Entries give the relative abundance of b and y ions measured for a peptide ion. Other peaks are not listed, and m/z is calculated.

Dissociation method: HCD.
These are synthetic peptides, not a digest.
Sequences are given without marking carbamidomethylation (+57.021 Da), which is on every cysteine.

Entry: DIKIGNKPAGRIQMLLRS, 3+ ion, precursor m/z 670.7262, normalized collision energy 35
106.050 ... 2 [y1+], 229.118 ... 5 [b2+], 262.151 ... 5 [y2+], 357.213 ... 4 [b3+], 470.297 ... 10 [b4+],
527.319 ... 2 [b5+], 537.316 ... 2 [y9++], 572.835 ... 1 [y10++], 619.360 ... 2 [y5+], 621.361 ... 37 [y11++],
632.380 ... 9 [b12++], 685.408 ... 11 [y12++], 742.430 ... 11 [y13++], 747.418 ... 2 [y6+], 761.930 ... 3 [b14++],
770.941 ... 100 [y14++], 818.472 ... 2 [b15++], 827.483 ... 68 [y15++], 860.502 ... 2 [y7+], 891.530 ... 16 [y16++]

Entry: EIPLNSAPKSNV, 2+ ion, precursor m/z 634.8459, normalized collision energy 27
118.086 ... 1 [y1+], 232.129 ... 1 [y2+], 243.134 ... 4 [b2+], 319.161 ... 1 [y3+], 340.187 ... 1 [b3+],
408.714 ... 1 [y8++], 447.256 ... 1 [y4+], 453.271 ... 1 [b4+], 465.256 ... 3 [y9++], 513.783 ... 100 [y10++],
544.309 ... 15 [y5+], 567.314 ... 1 [b5+], 570.325 ... 1 [y11++], 615.346 ... 5 [y6+], 654.346 ... 1 [b6+],
702.378 ... 7 [y7+], 725.383 ... 1 [b7+], 816.421 ... 16 [y8+], 929.505 ... 4 [y9+], 1026.558 ... 15 [y10+],
1037.563 ... 1 [b10+]

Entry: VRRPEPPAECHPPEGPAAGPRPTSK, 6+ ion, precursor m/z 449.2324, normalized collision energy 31
147.113 ... 13 [y1+], 206.643 ... 1 [b3++], 229.138 ... 1 [y6+++], 234.145 ... 5 [y2+], 271.824 ... 1 [y8+++],
319.690 ... 28 [b5++], 327.854 ... 24 [y10+++], 335.193 ... 1 [y3+], 343.203 ... 15 [y6++], 346.861 ... 2 [y11+++],
368.217 ... 31 [b6++], 371.714 ... 31 [y7++], 407.233 ... 61 [y8++], 416.743 ... 1 [b7++], 432.245 ... 5 [y4+],
442.751 ... 52 [y9++], 443.888 ... 31 [b11+++], 452.262 ... 13 [b8++], 454.577 ... 4 [y14+++], 476.238 ... 12 [b12+++],
491.277 ... 11 [y10++], 500.264 ... 2 [y15+++], 516.783 ... 14 [b9++], 519.788 ... 7 [y11++], 551.604 ... 23 [b14+++],
570.611 ... 100 [b15+++], 584.309 ... 2 [y12++], 596.798 ... 21 [b10++], 602.962 ... 3 [b16+++], 626.641 ... 6 [b17+++],
638.373 ... 4 [b5+], 665.328 ... 72 [b11++], 681.362 ... 9 [y14++], 713.854 ... 2 [b12++], 742.421 ... 15 [y7+],
813.458 ... 6 [y8+], 884.495 ... 2 [y9+]